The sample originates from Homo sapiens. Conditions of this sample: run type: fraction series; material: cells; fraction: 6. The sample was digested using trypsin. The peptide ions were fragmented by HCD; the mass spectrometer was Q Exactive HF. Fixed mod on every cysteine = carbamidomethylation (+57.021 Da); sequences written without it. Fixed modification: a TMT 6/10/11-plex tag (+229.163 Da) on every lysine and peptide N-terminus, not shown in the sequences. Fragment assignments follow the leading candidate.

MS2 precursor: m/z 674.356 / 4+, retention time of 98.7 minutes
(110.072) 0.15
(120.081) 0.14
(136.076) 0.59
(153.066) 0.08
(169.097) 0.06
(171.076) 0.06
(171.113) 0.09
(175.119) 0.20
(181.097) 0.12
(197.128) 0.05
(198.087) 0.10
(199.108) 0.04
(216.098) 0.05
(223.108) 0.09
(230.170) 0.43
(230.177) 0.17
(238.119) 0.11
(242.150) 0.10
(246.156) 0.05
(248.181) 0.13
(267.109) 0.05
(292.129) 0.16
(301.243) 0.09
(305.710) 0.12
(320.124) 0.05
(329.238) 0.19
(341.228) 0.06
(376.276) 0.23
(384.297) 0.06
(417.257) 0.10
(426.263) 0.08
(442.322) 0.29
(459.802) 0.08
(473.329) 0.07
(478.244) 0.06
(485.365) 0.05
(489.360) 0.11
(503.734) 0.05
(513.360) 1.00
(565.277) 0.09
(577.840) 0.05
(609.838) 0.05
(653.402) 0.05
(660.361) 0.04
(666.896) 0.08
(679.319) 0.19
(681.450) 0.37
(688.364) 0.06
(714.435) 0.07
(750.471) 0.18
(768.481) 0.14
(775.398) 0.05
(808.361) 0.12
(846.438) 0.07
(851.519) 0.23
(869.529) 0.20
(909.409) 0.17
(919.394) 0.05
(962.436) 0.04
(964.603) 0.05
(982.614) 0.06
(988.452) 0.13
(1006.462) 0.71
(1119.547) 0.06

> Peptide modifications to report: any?
No, none to report.

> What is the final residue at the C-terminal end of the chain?
Arginine, R.

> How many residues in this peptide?
It has 23 residues.

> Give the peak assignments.
175.119,y1 +R
246.156,y2 +A
478.244,y4 +MT
565.277,y5 +S
679.319,y6 +N
808.361,y7 +E
909.409,y8 +T
1006.462,y9 +P
503.734,y9^2
1119.547,y10 +I
329.238,b1 +V
442.322,b2 +L
513.360,b3 +A
681.450,b5 +PA
768.481,b6 +S
869.529,b7 +T
982.614,b8 +L
988.452,y9-H2O
750.471,b6-H2O
851.519,b7-H2O
964.603,b8-H2O
301.243,a1
485.365,a3
169.097,int. AP
171.113,int. PT-CO
181.097,int. PT-H2O
198.087,int. QS-H2O
199.108,int. PT
216.098,int. QS
242.150,int. LQ
292.129,int. YQ
136.076,immonium Y
230.170,intact tag

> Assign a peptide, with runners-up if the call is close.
{"VLAPASTLQSSYQIPTENSMTAR": "99%"}

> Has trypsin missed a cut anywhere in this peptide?
None present.

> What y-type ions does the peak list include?
y1, y2, y4, y5, y6, y7, y8, y9 and y10.